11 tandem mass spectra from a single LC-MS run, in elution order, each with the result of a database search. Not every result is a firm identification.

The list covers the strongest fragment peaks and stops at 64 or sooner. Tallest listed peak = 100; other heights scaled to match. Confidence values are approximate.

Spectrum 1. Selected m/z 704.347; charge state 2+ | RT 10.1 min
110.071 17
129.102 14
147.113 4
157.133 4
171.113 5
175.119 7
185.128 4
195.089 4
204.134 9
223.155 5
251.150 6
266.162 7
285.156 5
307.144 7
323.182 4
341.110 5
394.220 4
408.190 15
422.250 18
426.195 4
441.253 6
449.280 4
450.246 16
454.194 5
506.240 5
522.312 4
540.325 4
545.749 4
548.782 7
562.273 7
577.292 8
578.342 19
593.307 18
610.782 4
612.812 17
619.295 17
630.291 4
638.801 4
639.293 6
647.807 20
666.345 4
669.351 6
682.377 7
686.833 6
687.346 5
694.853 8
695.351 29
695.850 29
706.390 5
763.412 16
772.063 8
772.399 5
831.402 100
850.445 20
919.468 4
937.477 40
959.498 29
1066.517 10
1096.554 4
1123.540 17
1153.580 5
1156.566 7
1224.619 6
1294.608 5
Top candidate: LGNGESSGLGKTCGK
Chance of being right: 99%
Protein: Large ribosomal subunit protein uL15 (rplO, B2UQM8)
Order not shown by the fragments: G10-K11
Assigned peaks: y10 at 937.477, y14++ at 647.807, y9 at 850.445, y6 at 593.307, y12 at 1123.540, y13++ at 619.295, y8 at 763.412, y4 at 408.190, y1-H2O at 129.102, y11 at 1066.517, y2 at 204.134, y12++ at 562.273, y3 at 307.144, y14-NH3++ at 639.293, y7 at 706.390, b3 at 285.156, b2 at 171.113, b5-NH3 at 454.194, y14 at 1294.608, y1 at 147.113, y13-NH3++ at 610.782, y10-H2O at 919.468, y14-H2O++ at 638.801
Likely also present: ALAGHKPVEAMER (2+, m/z 704.87): y1 at 175.119, b2 at 185.128, b5 at 450.246, y4 at 506.240, b6 at 578.342, y7 at 831.402, y8 at 959.498, y9 at 1096.554, y10 at 1153.580, y11 at 1224.619

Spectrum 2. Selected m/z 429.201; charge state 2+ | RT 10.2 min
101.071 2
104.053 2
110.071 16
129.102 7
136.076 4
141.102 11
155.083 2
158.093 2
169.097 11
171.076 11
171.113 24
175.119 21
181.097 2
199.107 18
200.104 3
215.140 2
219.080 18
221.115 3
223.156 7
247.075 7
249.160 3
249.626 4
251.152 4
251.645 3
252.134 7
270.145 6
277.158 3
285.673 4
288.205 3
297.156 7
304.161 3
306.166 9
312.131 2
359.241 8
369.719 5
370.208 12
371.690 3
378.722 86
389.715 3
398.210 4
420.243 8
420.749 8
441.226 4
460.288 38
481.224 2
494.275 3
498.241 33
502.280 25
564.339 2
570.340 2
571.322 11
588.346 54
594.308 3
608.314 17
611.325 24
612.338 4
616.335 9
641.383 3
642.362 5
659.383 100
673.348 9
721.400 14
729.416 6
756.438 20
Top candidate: DMLGHER
Chance of being right: 99%
Protein: Uncharacterized protein (Amuc_1988, B2UNT3)
Order not shown by the fragments: G4-H5
Assigned peaks: y4 at 498.241, y5 at 611.325, y1 at 175.119, a2 at 219.080, imm(H) at 110.071, y5++ at 306.166, b2 at 247.075, y4++ at 249.626, y2 at 304.161, y6++ at 371.690, imm(M) at 104.053, y1-NH3 at 158.093
Likely also present: TPAQTALR (2+, m/z 429.25): b2 at 199.107, b3 at 270.145, y2 at 288.205, y3 at 359.241, y4 at 460.288, y5 at 588.346, y6 at 659.383, y7 at 756.438

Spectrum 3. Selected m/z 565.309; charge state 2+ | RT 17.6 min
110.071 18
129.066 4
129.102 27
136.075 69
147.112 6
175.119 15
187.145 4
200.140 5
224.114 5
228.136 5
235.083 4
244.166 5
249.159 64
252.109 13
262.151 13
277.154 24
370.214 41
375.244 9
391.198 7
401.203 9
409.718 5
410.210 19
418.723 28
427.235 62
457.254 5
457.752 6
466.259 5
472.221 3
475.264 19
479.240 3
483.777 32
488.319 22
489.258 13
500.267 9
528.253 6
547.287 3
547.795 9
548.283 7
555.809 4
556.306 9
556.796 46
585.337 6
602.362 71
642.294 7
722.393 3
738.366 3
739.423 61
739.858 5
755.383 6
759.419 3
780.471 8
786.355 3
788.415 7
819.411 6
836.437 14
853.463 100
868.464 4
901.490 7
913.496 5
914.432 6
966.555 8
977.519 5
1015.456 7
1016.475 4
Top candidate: YLNHNLLSR
Chance of being right: 99%
Protein: DUF58 domain-containing protein (Amuc_2120, B2UPQ1)
Order not shown by the fragments: none
Assigned peaks: y7 at 853.463, y5 at 602.362, imm(Y) at 136.075, a2 at 249.159, y7++ at 427.235, y6 at 739.423, p-NH3++ at 556.796, y6++ at 370.214, y8++ at 483.777, y7-NH3++ at 418.723, b2 at 277.154, y4 at 488.319, y8-NH3++ at 475.264, imm(H) at 110.071, y1 at 175.119, y7-NH3 at 836.437, internal NH at 252.109, y2 at 262.151, p-H2O++ at 556.306, y8 at 966.555, b5 at 642.294, b3 at 391.198, b4 at 528.253, y5-NH3 at 585.337, b6 at 755.383, internal NH-CO at 224.114, internal LN-CO at 200.140, internal LN at 228.136, b7 at 868.464, y6-NH3 at 722.393

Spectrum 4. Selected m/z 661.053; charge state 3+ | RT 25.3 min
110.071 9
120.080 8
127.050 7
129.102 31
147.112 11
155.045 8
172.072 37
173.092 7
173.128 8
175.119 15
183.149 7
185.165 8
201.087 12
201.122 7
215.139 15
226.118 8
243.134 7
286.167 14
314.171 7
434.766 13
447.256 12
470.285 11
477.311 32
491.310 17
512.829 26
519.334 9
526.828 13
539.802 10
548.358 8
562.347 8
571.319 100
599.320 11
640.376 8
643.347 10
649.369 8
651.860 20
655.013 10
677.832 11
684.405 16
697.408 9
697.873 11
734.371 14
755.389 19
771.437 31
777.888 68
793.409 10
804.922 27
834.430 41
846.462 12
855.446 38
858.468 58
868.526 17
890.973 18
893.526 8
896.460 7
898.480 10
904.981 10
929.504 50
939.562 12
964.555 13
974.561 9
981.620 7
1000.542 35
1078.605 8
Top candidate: IVRIKEEIAASSLPEAVR
Chance of being right: 90%
Protein: Uncharacterized protein (Amuc_1409, B2UKV9)
Order not shown by the fragments: I1-E7, P14-V17
Assigned peaks: y5 at 571.319, y8 at 858.468, y9 at 929.504, y10 at 1000.542, y7 at 771.437, b7 at 868.526, b8++ at 491.310, y6 at 684.405, y1 at 175.119, y5++ at 286.167, b7++ at 434.766, b9++ at 526.828, b13-NH3++ at 697.408, b12-H2O++ at 640.376, a2 at 185.165, b10++ at 562.347, internal EIA at 314.171

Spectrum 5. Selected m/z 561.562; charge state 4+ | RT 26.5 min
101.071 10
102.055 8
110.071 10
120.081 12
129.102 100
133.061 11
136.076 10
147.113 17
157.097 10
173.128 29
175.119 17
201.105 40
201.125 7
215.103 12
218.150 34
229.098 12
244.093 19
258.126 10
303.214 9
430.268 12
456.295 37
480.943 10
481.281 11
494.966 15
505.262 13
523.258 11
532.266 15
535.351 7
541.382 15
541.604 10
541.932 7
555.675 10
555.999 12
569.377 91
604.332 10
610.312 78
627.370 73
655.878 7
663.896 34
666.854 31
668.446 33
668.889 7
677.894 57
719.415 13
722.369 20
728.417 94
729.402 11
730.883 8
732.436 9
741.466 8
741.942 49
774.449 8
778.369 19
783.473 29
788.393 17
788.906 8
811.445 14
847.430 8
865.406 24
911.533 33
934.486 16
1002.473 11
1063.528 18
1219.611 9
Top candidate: VRSIIVDQLGVESDKVTADAK
Chance of being right: 99%
Protein: Acyl carrier protein (acpP, B2UQS2)
Order not shown by the fragments: V1-I4, G10-V11, S13-K15, T17-D19
Assigned peaks: y1-H2O at 129.102, b5 at 569.377, y12++ at 610.312, b4 at 456.295, y2 at 218.150, b6 at 668.446, b8 at 911.533, y13++ at 666.854, b7 at 783.473, y14-NH3++ at 722.369, y10 at 1063.528, y1 at 147.113, y15++ at 788.393, y9 at 934.486, a5 at 541.382, y10++ at 532.266, b15-H2O++ at 811.445, y5 at 505.262, b2-NH3++ at 120.081, y10-H2O++ at 523.258, y6 at 604.332, imm(Q) at 101.071, y12 at 1219.611, imm(E) at 102.055, y14++ at 730.883, y2-NH3 at 201.125

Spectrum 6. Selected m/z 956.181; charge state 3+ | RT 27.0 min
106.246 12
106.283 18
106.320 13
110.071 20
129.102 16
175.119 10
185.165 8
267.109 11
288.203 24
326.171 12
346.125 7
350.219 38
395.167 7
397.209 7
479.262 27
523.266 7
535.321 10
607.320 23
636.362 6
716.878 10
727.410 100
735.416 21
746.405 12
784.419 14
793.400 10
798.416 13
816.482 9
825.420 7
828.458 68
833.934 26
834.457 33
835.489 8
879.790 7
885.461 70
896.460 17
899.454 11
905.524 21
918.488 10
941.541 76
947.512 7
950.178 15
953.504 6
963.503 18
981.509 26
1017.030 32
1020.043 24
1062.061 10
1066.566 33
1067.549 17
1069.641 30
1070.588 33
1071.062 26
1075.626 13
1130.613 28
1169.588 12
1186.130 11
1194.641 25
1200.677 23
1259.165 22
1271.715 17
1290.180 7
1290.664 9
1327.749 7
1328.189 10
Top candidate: IVHEQKVAGLGNEGYAMKLTPGGVELR
Chance of being right: 99%
Protein: beta-N-acetylhexosaminidase (Amuc_1032, B2UQX3)
Order not shown by the fragments: G9-L10, G11-E13, P21-E25
Assigned peaks: y7 at 727.410, y9 at 941.541, y25+++ at 885.461, y8 at 828.458, b3 at 350.219, y21++ at 1066.566, y20++ at 1017.030, y10 at 1069.641, y22++ at 1130.613, b4 at 479.262, b16++ at 833.934, y19++ at 981.509, y23++ at 1194.641, b19++ at 1020.043, y2 at 288.203, y11 at 1200.677, b5 at 607.320, y24++ at 1259.165, b6 at 735.416, b8 at 905.524, imm(H) at 110.071, b18++ at 963.503, y12 at 1271.715, y17++ at 896.460, p-H2O+++ at 950.178, b15++ at 798.416, b10 at 1075.626, y14++ at 746.405, b17++ at 899.454, internal HE at 267.109, y23-NH3++ at 1186.130, y26+++ at 918.488, y10++ at 535.321, y1 at 175.119, b14++ at 716.878, b20-NH3++ at 1062.061, b7-H2O at 816.482, a2 at 185.165, b16-NH3++ at 825.420, internal HEQ at 395.167, b25++ at 1290.180, internal HEQK at 523.266, y12++ at 636.362

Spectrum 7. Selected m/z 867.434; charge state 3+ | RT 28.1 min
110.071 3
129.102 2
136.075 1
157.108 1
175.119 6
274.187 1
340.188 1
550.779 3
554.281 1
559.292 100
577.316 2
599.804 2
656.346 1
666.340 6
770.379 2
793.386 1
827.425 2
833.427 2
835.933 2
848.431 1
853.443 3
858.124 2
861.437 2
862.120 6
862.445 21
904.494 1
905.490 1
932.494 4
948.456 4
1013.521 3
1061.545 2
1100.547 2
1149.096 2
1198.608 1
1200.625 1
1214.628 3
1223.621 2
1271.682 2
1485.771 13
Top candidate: KAVNNGEIAYNDIHLSQMAQEVR
Chance of being right: 90%
Protein: Succinate CoA transferase (Amuc_0206, B2UMA1)
Order not shown by the fragments: K1-D12, S16-E21
Assigned peaks: y1 at 175.119, y8 at 948.456, imm(H) at 110.071, y9 at 1061.545, y10++ at 599.804, b14++ at 770.379, y11++ at 656.346, imm(Y) at 136.075, y1-H2O at 157.108, y2 at 274.187, y10 at 1198.608
Likely also present: RVGGATYQVPLEVDPARSESLAMR (3+, m/z 868.12): y5 at 577.316, y7 at 793.386, b8 at 833.427, b9 at 932.494, b12 at 1271.682, b14 at 1485.771

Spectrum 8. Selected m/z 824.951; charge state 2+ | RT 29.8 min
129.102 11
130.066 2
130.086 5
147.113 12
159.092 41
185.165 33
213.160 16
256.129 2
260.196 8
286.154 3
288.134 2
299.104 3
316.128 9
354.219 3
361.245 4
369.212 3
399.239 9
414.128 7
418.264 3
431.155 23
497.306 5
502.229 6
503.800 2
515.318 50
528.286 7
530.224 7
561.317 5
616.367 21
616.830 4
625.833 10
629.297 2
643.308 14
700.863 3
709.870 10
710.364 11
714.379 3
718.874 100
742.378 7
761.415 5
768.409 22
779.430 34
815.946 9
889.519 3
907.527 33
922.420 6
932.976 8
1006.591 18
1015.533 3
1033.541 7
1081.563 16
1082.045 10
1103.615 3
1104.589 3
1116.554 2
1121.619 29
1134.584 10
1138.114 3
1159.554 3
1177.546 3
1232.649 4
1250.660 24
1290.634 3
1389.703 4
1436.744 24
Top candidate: LVWEDVKYTPGTLK
Chance of being right: 99%
Protein: Glycoside hydrolase family 2 sugar binding (Amuc_0290, B2UMS6)
Order not shown by the fragments: none
Assigned peaks: y12++ at 718.874, y5 at 515.318, imm(W) at 159.092, y7 at 779.430, y8 at 907.527, a2 at 185.165, y10 at 1121.619, y11 at 1250.660, y12 at 1436.744, internal WED at 431.155, y13++ at 768.409, y6 at 616.367, y9 at 1006.591, b2 at 213.160, b5 at 643.308, y1 at 147.113, y12-NH3++ at 710.364, y1-H2O at 129.102, y11++ at 625.833, b9 at 1134.584, y12-H2O++ at 709.870, internal WE at 316.128, p-H2O++ at 815.946, b3 at 399.239, y2 at 260.196, b6 at 742.378, internal VWED at 530.224, b4 at 528.286, b8 at 1033.541, y10++ at 561.317, y1-NH3 at 130.086, y5-H2O at 497.306, y7-H2O at 761.415, y11-H2O at 1232.649, b12 at 1389.703, y11-H2O++ at 616.830, y3 at 361.245, y8-H2O at 889.519, internal VW at 286.154, b8-H2O at 1015.533, y10-H2O at 1103.615, y4 at 418.264, a6 at 714.379, internal PGTL at 369.212, y10-NH3 at 1104.589, y9++ at 503.800, internal TPG at 256.129, internal WE-CO at 288.134

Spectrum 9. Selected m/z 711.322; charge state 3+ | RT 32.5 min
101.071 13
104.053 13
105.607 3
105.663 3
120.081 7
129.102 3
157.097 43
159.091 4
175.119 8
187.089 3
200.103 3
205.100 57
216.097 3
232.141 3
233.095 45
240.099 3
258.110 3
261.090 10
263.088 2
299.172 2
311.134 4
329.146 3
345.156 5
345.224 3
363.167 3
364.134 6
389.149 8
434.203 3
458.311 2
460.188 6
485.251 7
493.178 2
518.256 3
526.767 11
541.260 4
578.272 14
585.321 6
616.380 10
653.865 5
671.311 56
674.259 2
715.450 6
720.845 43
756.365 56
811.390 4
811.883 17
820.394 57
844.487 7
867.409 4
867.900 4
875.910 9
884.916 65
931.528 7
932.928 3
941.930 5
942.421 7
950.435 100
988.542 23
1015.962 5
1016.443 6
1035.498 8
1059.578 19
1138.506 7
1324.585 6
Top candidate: TMMEQAVWCPANREYFR
Chance of being right: 99%
Protein: L-fucose isomerase (fucI, B2UN39)
Order not shown by the fragments: P10-E14, Y15-F16
Assigned peaks: y15++ at 950.435, y14++ at 884.916, y13++ at 820.394, a2 at 205.100, y12++ at 756.365, y10++ at 671.311, b2 at 233.095, y11++ at 720.845, y13-NH3++ at 811.883, y9++ at 578.272, imm(Q) at 101.071, imm(M) at 104.053, y8++ at 526.767, internal ME at 261.090, y14-H2O++ at 875.910, y1 at 175.119, internal MEQ at 389.149, y8-NH3 at 1035.498, imm(F) at 120.081, y9-NH3 at 1138.506, y3 at 485.251, internal MEQA at 460.188, b3 at 364.134, y10-NH3 at 1324.585, y16++ at 1015.962, y15-NH3++ at 941.930, imm(W) at 159.091, y13-H2O++ at 811.390, internal EQA-H2O at 311.134, y6-NH3 at 867.409, internal QA at 200.103, internal EQ at 258.110, internal EQ-H2O at 240.099, y8-NH3++ at 518.256, internal EQA at 329.146, internal QAV at 299.172, internal MM at 263.088, b4 at 493.178, b6-H2O at 674.259
Likely also present: FSQAGSEVSALLGR (2+, m/z 711.37): y2 at 232.141, y3 at 345.224, b3 at 363.167, b4 at 434.203, y4 at 458.311, y6 at 616.380, y7 at 715.450, y8 at 844.487, y10 at 988.542, y11 at 1059.578

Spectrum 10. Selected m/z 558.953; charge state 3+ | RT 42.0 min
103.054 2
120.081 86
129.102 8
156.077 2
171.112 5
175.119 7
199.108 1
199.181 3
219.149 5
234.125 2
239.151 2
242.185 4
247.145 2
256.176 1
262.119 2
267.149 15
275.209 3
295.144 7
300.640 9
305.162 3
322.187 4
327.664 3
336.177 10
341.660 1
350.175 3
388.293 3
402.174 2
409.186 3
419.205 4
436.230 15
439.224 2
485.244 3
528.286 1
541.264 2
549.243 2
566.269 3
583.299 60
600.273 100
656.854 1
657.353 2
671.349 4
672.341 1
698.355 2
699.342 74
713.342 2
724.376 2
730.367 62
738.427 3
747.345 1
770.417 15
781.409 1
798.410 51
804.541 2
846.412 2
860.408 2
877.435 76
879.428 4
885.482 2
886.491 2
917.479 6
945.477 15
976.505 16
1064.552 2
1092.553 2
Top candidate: VRDNDVVFFFNFR
Chance of being right: 99%
Protein: 2,3-bisphosphoglycerate-independent phosphoglycerate mutase (gpmI, B2UMU5)
Order not shown by the fragments: V1-R2, D3-N4
Assigned peaks: b5 at 600.273, b2-NH3++ at 120.081, y6 at 877.435, b6 at 699.342, y5 at 730.367, y4 at 583.299, b7 at 798.410, y7 at 976.505, a7 at 770.417, y3 at 436.230, internal FF-CO at 267.149, b8 at 945.477, b5++ at 300.640, internal FF at 295.144, y1 at 175.119, a8 at 917.479, internal VF-CO at 219.149, a6 at 671.349, y2 at 322.187, y3-NH3 at 419.205, b4 at 485.244, y4-NH3 at 566.269, internal FFN at 409.186, b6++ at 350.175, y2-NH3 at 305.162, y5-NH3 at 713.342, internal FN at 262.119, internal VF at 247.145, y6-NH3 at 860.408, b9 at 1092.553, b2-NH3 at 239.151, a9 at 1064.552, internal FN-CO at 234.125, y6++ at 439.224, b6-NH3++ at 341.660, b2 at 256.176

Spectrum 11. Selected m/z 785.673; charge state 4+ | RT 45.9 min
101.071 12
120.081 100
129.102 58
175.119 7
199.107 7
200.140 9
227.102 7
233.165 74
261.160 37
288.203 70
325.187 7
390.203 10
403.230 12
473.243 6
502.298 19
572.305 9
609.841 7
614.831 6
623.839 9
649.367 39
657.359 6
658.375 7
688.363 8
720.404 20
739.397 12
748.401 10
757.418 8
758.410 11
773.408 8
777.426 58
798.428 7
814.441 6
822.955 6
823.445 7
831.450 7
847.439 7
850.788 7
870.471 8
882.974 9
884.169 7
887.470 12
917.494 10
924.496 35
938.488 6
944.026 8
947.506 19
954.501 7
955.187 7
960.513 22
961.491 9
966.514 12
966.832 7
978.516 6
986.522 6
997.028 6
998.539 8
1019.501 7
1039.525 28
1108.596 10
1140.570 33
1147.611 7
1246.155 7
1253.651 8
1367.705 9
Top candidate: FLETVKEGDKVEGIVKNITDFGAFVDLR
Chance of being right: 50%
Close rivals: FLETVKEGDKVEGLVKNITDFGAFVDLR (50%)
Leucine and isoleucine cannot be told apart here.
Assigned peaks under the best match: imm(F) at 120.081, a2 at 233.165, y2 at 288.203, y7 at 777.426, y5 at 649.367, b2 at 261.160, y8 at 924.496, y10 at 1140.570, y9 at 1039.525, y26+++ at 960.513, y6 at 720.404, y17++ at 947.506, y4 at 502.298, b20+++ at 739.397, y3 at 403.230, y13++ at 748.401, b3 at 390.203, y25+++ at 917.494, b20++ at 1108.596, y16++ at 882.974, y12 at 1367.705, b5-H2O at 572.305, b11++ at 623.839, y11 at 1253.651, b17++ at 944.026, b12++ at 688.363, b14++ at 773.408, b10 at 1147.611, b9 at 1019.501, b23++ at 1246.155, y23+++ at 850.788, y1 at 175.119, y5++ at 325.187, b11-H2O++ at 614.831, b15-NH3++ at 814.441, b15++ at 822.955, y18++ at 997.028, y17-H2O++ at 938.488, b4-H2O at 473.243

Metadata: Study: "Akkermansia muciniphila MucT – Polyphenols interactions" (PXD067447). The analysed material came from Akkermansia muciniphila ATCC BAA-835. Sample conditions: strain: MucT (ATCC BAA-835); material: cells; medium: basal medium; treatment: vehicle control; time: 21 h. The digestion used trypsin. MS instrument: Orbitrap Exploris 480 | fragmentation: HCD.